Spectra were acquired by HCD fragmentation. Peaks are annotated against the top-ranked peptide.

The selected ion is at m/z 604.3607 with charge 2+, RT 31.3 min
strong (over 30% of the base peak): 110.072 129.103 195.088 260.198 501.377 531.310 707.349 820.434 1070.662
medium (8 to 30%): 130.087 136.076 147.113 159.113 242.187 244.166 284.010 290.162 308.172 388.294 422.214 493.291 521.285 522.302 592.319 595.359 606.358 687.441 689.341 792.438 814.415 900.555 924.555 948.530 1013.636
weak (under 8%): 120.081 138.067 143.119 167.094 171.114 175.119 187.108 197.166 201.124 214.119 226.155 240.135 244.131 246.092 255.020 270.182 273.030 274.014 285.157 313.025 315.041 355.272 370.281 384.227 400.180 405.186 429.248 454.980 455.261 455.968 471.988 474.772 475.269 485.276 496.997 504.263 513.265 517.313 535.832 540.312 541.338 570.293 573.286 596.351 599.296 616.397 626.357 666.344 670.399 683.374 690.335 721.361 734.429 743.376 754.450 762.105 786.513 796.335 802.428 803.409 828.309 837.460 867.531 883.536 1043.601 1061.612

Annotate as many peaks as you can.
y2 +KL (260.198) | y3 +K (388.294) | y4 +I (501.377) | y5 +D (616.397) | y6 +A (687.441) | y7 +V (786.513) | y8 +N (900.555) | y9 +I (1013.636) | y10 +G (1070.662) | y10++ (535.832) | b2 +HG (195.088) | b3 +I (308.172) | b4 +N (422.214) | b5 +V (521.285) | b6 +A (592.319) | b7 +D (707.349) | b8 +I (820.434) | b9 +K (948.530) | b9++ (474.772) | y2-H2O (242.187) | y3-H2O (370.281) | y8-NH3 (883.536) | b3-H2O (290.162) | b4-NH3 (405.186) | b5-NH3 (504.263) | b7-H2O (689.341) | b8-H2O (802.428) | b8-NH3 (803.409) | a2 (167.094) | a5 (493.291) | a8 (792.438) | precursor-H2O++ (595.359) | internal GI-CO (143.119) | internal GI (171.114) | internal NV (214.119) | internal GIN (285.157) | internal GINV (384.227) | immonium H (110.072)

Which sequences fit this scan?
HGINVADIKKL (99%)

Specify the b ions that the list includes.
b2, b3, b4, b5, b6, b7, b8 and b9.

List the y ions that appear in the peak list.
y2, y3, y4, y5, y6, y7, y8, y9 and y10.